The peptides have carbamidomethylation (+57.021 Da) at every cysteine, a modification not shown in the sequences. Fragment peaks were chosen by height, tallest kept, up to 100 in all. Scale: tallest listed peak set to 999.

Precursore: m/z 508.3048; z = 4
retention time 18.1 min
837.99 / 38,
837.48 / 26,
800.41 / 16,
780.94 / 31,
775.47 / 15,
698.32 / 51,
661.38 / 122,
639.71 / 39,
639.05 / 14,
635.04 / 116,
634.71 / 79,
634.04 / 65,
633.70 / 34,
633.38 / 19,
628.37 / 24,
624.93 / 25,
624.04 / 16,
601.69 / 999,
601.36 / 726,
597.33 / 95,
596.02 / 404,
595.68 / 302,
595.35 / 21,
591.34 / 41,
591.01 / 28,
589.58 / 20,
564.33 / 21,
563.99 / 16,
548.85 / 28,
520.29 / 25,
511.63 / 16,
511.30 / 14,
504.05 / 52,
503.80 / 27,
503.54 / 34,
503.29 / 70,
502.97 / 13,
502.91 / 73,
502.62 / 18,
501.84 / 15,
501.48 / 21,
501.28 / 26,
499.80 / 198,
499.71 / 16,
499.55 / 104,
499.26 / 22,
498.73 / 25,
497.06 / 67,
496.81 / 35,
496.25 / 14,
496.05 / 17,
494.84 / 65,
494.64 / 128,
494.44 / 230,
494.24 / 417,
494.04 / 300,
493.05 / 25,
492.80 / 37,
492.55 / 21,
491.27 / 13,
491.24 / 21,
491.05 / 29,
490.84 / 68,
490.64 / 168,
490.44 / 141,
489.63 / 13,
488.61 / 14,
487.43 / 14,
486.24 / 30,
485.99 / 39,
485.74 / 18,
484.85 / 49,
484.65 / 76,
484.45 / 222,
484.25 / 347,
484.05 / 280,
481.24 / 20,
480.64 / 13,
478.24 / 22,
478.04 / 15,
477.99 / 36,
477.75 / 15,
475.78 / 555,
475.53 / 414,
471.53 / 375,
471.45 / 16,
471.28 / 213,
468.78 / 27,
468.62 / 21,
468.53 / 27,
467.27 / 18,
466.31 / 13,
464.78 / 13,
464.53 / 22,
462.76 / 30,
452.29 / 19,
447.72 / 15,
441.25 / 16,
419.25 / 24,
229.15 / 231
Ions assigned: 229.15 = y2 | 419.25 = b10³⁺ | 452.29 = y8²⁺ | 491.27 = b8-H2O²⁺ | 503.80 = parent-H2O⁴⁺ | 504.05 = parent-NH3⁴⁺ | 511.30 = y13³⁺ | 511.63 = y13³⁺ 13C | 564.33 = b9²⁺ | 601.36 = b15³⁺ | 601.69 = b15³⁺ 13C | 628.37 = b5 | 633.70 = b16³⁺ | 634.04 = b16³⁺ 13C | 634.71 = y16³⁺ | 635.04 = y16³⁺ 13C | 775.47 = y7
Candidate: KIKEENEKKKGKTFLPL
Certainty: very low, 35%
Precursor neutral mass: 2029.190 Da

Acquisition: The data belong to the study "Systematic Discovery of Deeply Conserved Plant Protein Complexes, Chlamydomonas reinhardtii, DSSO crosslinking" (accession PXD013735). Origin (species): Chlamydomonas reinhardtii. Experimental condition: run type: fraction series; strain: UTEX 90; material: whole-cell native extract; treatment: DSSO crosslinking (0.5 mM, 1 hour); extract: size exclusion chromatography fraction of native extract; fraction: SEC fraction 16. Protease used: chymotrypsin. Note that the data were acquired on Orbitrap Fusion Lumos with CID fragmentation.